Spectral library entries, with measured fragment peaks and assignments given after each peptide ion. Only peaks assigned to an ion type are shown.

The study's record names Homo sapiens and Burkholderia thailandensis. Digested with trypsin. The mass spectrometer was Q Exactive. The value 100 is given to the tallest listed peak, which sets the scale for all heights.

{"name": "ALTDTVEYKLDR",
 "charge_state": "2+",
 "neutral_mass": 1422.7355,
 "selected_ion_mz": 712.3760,
 "masses": [136.075, 157.134, 173.128, 175.119, 185.129, 189.087, 199.072, 201.124, 215.140, 217.082, 268.165, 286.176, 290.146, 300.119, 312.155, 318.130, 330.164, 383.193, 401.205, 403.230, 417.199, 461.752, 474.257, 484.239, 502.249, 503.270, 512.277, 531.326, 560.786, 569.792, 583.310, 601.322, 611.309, 620.314, 667.852, 676.856, 694.388, 703.370, 703.872, 730.367, 805.422, 806.407, 823.432, 922.500, 1023.547, 1120.557, 1121.553, 1138.575, 1221.617, 1239.623, 1249.622],
 "heights": [4, 100, 4, 48, 68, 4, 3, 6, 5, 14, 5, 12, 10, 12, 3, 14, 5, 6, 8, 21, 3, 5, 3, 9, 10, 6, 29, 23, 4, 17, 7, 3, 19, 74, 5, 15, 49, 21, 24, 3, 6, 5, 79, 46, 41, 4, 4, 41, 6, 54, 5],
 "label": ["immonium Y", "a2", "int(TV-CO)", "y1", "b2", "int(TD-CO)", "int(TD-H2O)", "int(TV)", "int(LT)", "int(TD)", "b3-H2O", "b3", "y2", "int(TDT-H2O)", "int(LTD-H2O)", "int(TDT)", "int(LTD)", "b4-H2O", "b4", "y3", "int(TDTV)", "y7++", "a5", "b5-H2O", "b5", "y8-H2O++", "y8++", "y4", "y9-H2O++", "y9++", "b6-H2O", "b6", "y10-H2O++", "y10++", "y11-H2O++", "y11++", "y5", "precursor-H2O++", "precursor-H2O++ M+1", "b7", "y6-H2O", "y6-NH3", "y6", "y7", "y8", "y9-H2O", "y9-NH3", "y9", "y10-H2O", "y10", "b11"]}
Match confidence: 0.99